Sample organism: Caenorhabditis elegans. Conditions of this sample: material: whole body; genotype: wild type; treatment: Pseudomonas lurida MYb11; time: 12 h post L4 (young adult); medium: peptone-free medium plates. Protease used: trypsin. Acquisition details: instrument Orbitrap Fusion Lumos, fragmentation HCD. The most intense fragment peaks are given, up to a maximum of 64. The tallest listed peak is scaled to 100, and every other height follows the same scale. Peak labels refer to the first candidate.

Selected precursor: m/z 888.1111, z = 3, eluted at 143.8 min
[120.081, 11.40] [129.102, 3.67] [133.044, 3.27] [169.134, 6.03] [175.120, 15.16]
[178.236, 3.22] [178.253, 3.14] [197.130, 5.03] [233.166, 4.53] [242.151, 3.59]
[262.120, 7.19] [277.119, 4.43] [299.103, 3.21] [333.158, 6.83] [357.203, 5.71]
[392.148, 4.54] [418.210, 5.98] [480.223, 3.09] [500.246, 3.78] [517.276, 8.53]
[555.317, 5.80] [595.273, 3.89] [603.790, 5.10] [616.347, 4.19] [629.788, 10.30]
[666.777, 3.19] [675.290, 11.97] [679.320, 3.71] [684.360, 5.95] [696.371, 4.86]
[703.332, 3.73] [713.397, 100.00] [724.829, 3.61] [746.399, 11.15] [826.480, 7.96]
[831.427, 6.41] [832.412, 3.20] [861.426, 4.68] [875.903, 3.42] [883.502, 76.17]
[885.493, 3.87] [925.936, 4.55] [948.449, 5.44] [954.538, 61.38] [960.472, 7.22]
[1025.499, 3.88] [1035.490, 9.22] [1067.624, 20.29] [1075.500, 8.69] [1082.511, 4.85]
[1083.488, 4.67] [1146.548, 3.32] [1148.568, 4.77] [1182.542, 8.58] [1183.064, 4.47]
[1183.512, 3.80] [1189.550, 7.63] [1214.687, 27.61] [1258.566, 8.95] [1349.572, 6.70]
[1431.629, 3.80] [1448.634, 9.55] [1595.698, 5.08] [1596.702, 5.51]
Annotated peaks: {"175.120": "y1", "418.210": "y4", "517.276": "y5", "616.347": "y6", "713.397": "y7", "357.203": "y7²⁺", "826.480": "y8", "883.502": "y9", "954.538": "y10", "1067.624": "y11", "1214.687": "y12", "555.317": "b5", "684.360": "b6", "831.427": "b7", "960.472": "b8", "1075.500": "b9", "1189.550": "b10", "595.273": "b10²⁺", "1349.572": "b11", "675.290": "b11²⁺", "1448.634": "b12", "724.829": "b12²⁺", "1595.698": "b13", "500.246": "y5-NH3", "696.371": "y7-NH3", "666.777": "b11-NH3²⁺", "1431.629": "b12-NH3", "169.134": "PV-CO internal", "197.130": "PV internal", "242.151": "IAG internal", "277.119": "EF internal", "392.148": "DEF internal", "703.332": "PTIDEF internal", "120.081": "imm F", "133.044": "imm C(cam)", "1596.702": "b13+i"}
Leading candidate: KPTIDEFEDNC(cam)VFIAGIPVVGADR
Match probability: 99%
Molecular formula: C118H184N30O38S
Calculated monoisotopic mass: 2661.3109 Da
Precursor error: +0.2 ppm
Matched intensity: 77%
Bonds covered: 17 of 23
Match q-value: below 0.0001
Protein match: Eukaryotic translation initiation factor 3 subunit B (eif-3.B, Q9XWI6)
Protein positions: 37-60
Neutral mass: 2661.311 Da